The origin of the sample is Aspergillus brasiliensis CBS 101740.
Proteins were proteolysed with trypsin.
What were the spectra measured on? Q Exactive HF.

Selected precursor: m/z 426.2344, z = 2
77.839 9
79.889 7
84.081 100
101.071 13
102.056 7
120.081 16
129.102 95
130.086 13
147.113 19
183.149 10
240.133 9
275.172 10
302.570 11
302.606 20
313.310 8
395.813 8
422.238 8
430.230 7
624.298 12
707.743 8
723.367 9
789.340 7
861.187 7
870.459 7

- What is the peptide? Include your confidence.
  KVSDFQK
Match probability: 99%

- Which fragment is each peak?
  84.081 Imm-K-NH3
101.071 Imm-Q
120.081 Imm-F
129.102 y1-H2O
130.086 y1-NH3
147.113 y1
275.172 y2
422.238 y3
430.230 b4
624.298 y5
723.367 y6